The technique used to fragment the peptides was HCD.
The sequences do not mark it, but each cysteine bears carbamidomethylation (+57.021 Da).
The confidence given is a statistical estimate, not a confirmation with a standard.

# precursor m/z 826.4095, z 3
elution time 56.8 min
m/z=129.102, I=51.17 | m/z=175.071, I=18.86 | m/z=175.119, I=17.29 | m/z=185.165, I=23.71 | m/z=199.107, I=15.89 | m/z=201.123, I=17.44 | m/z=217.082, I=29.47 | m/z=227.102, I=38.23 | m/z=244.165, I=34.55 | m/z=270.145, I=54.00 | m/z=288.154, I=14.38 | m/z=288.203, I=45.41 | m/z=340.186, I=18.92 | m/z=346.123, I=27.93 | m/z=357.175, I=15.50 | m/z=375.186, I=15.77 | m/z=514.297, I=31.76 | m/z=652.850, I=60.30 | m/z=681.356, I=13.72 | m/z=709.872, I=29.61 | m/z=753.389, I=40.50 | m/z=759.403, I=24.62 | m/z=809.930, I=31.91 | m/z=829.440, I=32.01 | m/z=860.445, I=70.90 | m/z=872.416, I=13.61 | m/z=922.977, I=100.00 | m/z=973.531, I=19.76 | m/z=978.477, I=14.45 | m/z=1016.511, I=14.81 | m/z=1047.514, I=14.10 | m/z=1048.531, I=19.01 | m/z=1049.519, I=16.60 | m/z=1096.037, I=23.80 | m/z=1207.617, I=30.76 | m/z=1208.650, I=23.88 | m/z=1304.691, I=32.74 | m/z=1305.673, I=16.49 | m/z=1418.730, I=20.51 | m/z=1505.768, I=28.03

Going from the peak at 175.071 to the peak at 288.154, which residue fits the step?
The gap equals 113.083 and corresponds to leucine or isoleucine (L/I), which has a residue mass of 113.084.

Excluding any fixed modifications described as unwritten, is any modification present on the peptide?
No, none to report.

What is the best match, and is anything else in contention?
SSLSEEPELSGGPPHITSSAPELR 0.99

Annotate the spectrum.
mz,ion
175.07,b2
175.12,y1
199.11,int. EP-CO
201.12,int. SL
217.08,int. SE
227.10,int. EP
270.15,b3-H2O
288.15,b3
288.20,y2
340.19,int. PEL
346.12,int. SEE
357.18,b4-H2O
375.19,b4
514.30,y4
652.85,y12(2+)
681.36,y13(2+)
709.87,y14(2+)
753.39,y15(2+)
759.40,y7
809.93,y16(2+)
860.45,y8
922.98,y18(2+)
973.53,y9
1304.69,y12
1418.73,y14
1505.77,y15

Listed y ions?
y1, y2, y4, y7, y8, y9, y12, y13, y14, y15, y16 and y18.

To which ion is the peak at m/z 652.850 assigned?
That's y12(2+) at m/z 652.850, in other words the last 12 residues (PPHITSSAPELR), charge 2+.

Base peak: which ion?
m/z 922.977 is y18(2+): the last 18 residues (PELSGGPPHITSSAPELR), charge 2+.